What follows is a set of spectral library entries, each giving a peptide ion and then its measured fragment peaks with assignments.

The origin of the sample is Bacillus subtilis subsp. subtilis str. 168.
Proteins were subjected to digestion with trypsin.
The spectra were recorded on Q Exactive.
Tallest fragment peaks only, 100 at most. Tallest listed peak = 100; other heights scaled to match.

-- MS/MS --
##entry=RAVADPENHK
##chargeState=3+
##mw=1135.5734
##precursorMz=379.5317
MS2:
110.072: 65 "Imm-H"
129.102: 96 "y1-H2O"
130.087: 35 "y1-NH3"
147.113: 60 "y1"
175.087: 13
175.120: 23
201.123: 12
203.083: 12
211.889: 62
228.144: 23 "b2"
231.605: 11
252.110: 18 "internal NH"
266.165: 14
299.218: 25 "a3"
327.213: 48 "b3"
398.251: 51 "b4"
441.290: 16
457.291: 17
458.723: 15
513.280: 100 "b5"
527.258: 22 "y4"
530.304: 39
629.375: 24
639.682: 12
891.147: 13
Est. probability: 99%

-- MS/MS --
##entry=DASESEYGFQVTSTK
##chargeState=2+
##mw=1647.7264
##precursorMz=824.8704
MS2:
135.680: 13
147.114: 16 "y1"
153.780: 12
159.077: 66 "a2"
187.072: 90 "b2"
189.088: 17 "internal TS"
199.073: 31 "internal SE-H2O"
211.664: 77
217.083: 59 "internal SE"
256.094: 42 "b3-H2O"
274.105: 43 "b3"
279.607: 15
286.102: 21
333.154: 14 "internal GFQ"
335.194: 19 "y3"
385.137: 50 "b4-H2O"
405.391: 15
415.145: 14
436.241: 72 "y4"
535.309: 33 "y5"
580.131: 14
663.370: 27 "y6"
668.853: 47
669.856: 54
832.455: 16
867.453: 100 "y8"
1030.538: 79 "y9"
1031.527: 34
1246.589: 61 "y11"
Est. probability: 99%

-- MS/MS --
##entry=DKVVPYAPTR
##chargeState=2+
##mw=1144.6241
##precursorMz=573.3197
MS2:
102.055: 9
110.071: 13
127.087: 4
129.102: 72
130.086: 10
136.076: 7 "Imm-Y"
147.112: 33
155.081: 21
175.119: 14 "y1"
187.053: 8
195.077: 4
211.071: 11
211.945: 21
214.083: 4
226.118: 31 "b2-H2O"
232.074: 8
234.941: 11
244.128: 27 "b2"
256.165: 8
272.160: 19
276.954: 33
279.975: 14
284.124: 47
290.172: 38
315.201: 5 "a3"
320.978: 10
325.186: 12 "b3-H2O"
330.128: 10
343.197: 23 "b3"
355.234: 5
373.224: 14 "y3"
389.251: 5
401.206: 5
427.183: 41
442.265: 13 "b4"
445.191: 23
476.236: 22
519.234: 5
555.278: 17
605.080: 5
704.374: 100 "y6"
716.393: 10
763.230: 4
803.437: 25 "y7"
902.507: 19 "y8"
916.497: 5
1166.279: 5
Est. probability: 99%

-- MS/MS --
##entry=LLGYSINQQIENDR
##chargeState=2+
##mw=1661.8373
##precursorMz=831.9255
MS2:
100.272: 12
104.018: 31
136.077: 35 "Imm-Y"
150.118: 13
162.998: 12
174.818: 12
175.120: 57 "y1"
188.662: 11
190.037: 14
192.070: 50
199.182: 100 "a2"
211.654: 14
211.690: 15
224.043: 21
227.177: 59 "b2"
284.198: 52 "b3"
294.128: 12
308.127: 20 "internal GYS"
331.845: 14
404.193: 21 "y3"
419.268: 25
533.235: 43 "y4"
549.711: 14
646.328: 32
774.377: 29 "y6"
902.440: 28 "y7"
1016.484: 74 "y8"
1129.568: 43 "y9"
1216.610: 56 "y10"
1436.686: 43 "y12"
Est. probability: 99%

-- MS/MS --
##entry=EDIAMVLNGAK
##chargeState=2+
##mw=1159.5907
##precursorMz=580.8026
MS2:
102.056: 59 "a1"
104.017: 17
110.072: 72
120.081: 93
129.102: 76 "y1-H2O"
130.087: 23 "y1-NH3"
131.081: 27
136.076: 89
141.102: 51
147.113: 65 "y1"
155.082: 17
157.134: 72
169.097: 39
169.134: 20
170.659: 18
175.120: 69
183.114: 24
192.069: 71
201.124: 33 "y2-NH3"
203.066: 30
203.085: 21
211.838: 88
217.083: 32 "a2"
218.148: 32 "y2"
224.041: 58
227.067: 51 "b2-H2O"
237.124: 100
245.077: 86 "b2"
265.120: 18
275.171: 35 "y3"
312.156: 37
340.151: 24 "b3-H2O"
389.213: 42 "y4"
411.189: 28 "b4-H2O"
432.224: 22
502.298: 65 "y5"
601.368: 58 "y6"
678.309: 23
732.410: 58 "y7"
779.400: 24
803.446: 56 "y8"
876.462: 66
1139.926: 19
Est. probability: 99%